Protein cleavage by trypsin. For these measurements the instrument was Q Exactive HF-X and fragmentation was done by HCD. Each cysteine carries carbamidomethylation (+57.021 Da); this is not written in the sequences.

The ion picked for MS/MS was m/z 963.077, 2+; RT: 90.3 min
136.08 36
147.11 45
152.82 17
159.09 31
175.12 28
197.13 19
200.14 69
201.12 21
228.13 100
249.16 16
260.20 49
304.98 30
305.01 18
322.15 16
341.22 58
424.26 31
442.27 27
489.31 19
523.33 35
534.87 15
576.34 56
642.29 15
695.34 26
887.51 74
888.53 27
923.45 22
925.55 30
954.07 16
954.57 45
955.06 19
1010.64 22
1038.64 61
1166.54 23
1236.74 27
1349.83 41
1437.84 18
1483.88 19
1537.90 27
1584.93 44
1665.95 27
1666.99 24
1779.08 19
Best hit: NLLTVIDRIPTISTQLK
Confidence: very high
Calculated mass: 1924.1357 Da
Matched intensity: 69%
Bonds covered: 11 of 16
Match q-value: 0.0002
Order taken from the database: N1-L2, V5-R8, P10-T11
Assigned peaks: 147.11 is y1 +K; 260.20 is y2 +L; 489.31 is y4 +TQ; 576.34 is y5 +S; 887.51 is y8 +PTI; 1483.88 is y13; 1584.93 is y14 +T; 228.13 is b2 +NL; 341.22 is b3 +L; 442.27 is b4 +T; 925.55 is b8; 1038.64 is b9 +I; 1236.74 is b11 +PT; 1349.83 is b12 +I; 1537.90 is b14 +ST; 1665.95 is b15 +Q; 424.26 is b4-H2O; 523.33 is b5-H2O; 200.14 is a2; 1010.64 is a9; 954.07 is prec-H2O^2+; 954.57 is prec-NH3^2+; 201.12 is int. TV